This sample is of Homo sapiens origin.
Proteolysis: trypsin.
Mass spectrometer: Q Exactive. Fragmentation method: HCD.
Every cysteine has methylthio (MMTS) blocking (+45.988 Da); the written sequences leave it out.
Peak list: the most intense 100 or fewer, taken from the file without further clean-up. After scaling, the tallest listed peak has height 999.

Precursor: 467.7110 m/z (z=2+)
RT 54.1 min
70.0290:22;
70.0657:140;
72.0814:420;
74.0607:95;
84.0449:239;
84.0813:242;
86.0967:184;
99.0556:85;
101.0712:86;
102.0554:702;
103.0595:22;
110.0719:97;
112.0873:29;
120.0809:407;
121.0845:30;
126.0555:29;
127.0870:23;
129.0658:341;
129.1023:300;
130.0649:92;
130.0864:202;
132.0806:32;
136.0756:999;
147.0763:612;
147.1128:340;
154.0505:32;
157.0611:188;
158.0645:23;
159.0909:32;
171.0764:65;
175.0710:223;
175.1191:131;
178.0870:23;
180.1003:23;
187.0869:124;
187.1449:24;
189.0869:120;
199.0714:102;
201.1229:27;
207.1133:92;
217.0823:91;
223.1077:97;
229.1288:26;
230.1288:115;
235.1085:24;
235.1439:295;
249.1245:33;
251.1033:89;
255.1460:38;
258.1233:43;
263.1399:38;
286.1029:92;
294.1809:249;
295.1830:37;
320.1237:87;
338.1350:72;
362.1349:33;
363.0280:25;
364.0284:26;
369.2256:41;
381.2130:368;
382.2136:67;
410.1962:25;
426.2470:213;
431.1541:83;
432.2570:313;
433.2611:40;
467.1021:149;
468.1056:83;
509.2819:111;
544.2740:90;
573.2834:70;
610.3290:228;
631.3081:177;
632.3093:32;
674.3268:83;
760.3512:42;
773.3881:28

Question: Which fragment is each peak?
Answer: 147.11 -> y1 +K, 294.18 -> y2 +F, 381.21 -> y3 +S, 544.27 -> y4 +Y, 631.31 -> y5 +S, 760.35 -> y6 +E, 175.07 -> b2 +SS, 129.10 -> y1-H2O, 130.09 -> y1-NH3, 157.06 -> b2-H2O, 286.10 -> b3-H2O, 147.08 -> a2, 320.12 -> internal SYS-H2O, 338.14 -> internal SYS, 84.04 -> imm E-H2O, 84.08 -> imm K-NH3, 102.06 -> imm E, 120.08 -> imm F, 136.08 -> imm Y, 103.06 -> imm E isotope, 121.08 -> imm F isotope, 158.06 -> b2-H2O isotope, 295.18 -> y2 isotope, 382.21 -> y3 isotope, 632.31 -> y5 isotope

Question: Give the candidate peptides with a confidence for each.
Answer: SSESYSFK (prob. 0.99)

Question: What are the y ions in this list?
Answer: y1, y2, y3, y4, y5 and y6.